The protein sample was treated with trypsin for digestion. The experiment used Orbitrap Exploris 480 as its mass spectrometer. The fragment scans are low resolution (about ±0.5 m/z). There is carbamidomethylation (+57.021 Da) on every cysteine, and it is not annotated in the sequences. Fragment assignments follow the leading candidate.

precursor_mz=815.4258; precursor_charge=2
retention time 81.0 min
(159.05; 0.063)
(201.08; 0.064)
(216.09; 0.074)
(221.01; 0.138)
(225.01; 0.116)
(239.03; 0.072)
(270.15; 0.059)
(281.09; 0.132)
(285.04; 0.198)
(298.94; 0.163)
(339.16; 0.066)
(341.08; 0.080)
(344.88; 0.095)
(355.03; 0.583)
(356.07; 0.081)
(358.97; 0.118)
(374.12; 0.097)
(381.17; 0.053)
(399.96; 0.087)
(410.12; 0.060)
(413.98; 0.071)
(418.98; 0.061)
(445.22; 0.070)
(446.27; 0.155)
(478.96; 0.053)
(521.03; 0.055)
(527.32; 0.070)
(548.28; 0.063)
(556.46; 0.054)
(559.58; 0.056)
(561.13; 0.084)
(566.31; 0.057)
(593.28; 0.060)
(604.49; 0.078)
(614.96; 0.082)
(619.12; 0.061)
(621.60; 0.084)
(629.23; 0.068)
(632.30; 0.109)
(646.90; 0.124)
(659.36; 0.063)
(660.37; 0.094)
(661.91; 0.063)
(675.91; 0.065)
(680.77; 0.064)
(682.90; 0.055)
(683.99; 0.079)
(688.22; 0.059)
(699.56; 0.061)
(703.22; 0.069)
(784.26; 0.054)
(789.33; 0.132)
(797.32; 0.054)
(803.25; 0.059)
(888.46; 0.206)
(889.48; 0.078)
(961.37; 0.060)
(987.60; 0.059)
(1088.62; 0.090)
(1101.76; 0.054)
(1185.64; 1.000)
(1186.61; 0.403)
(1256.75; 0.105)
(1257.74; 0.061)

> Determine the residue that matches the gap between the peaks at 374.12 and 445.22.
With a residue mass of 71.04, alanine (A) matches the gap of 71.10.

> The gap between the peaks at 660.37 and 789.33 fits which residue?
Here the gap is 128.96, a match for glutamate (E) with its residue mass of 129.04.

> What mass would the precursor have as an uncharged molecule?
From (m/z − 1.00728) × 2 we get 1628.837 Da.

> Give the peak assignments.
446.27 -> y4, 561.13 -> y5, 660.37 -> y6, 789.33 -> y7, 888.46 -> y8, 987.60 -> y9, 1088.62 -> y10, 1185.64 -> y11, 593.28 -> y11++, 1256.75 -> y12, 159.05 -> b2, 374.12 -> b4, 445.22 -> b5, 889.48 -> y8 M+1, 1186.61 -> y11 M+1, 1257.74 -> y12 M+1

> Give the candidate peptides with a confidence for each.
ASSQAPTVVEVDLGTR
Estimated confidence: almost certain, 99%

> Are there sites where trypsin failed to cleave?
None present.

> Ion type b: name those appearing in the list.
b2, b4 and b5.

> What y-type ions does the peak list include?
y4, y5, y6, y7, y8, y9, y10, y11 and y12.

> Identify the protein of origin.
3-dehydroquinate synthase, chloroplastic (DHQS, Q8RU74), residues 73 to 88; the same sequence is also encoded elsewhere (other genes: 1).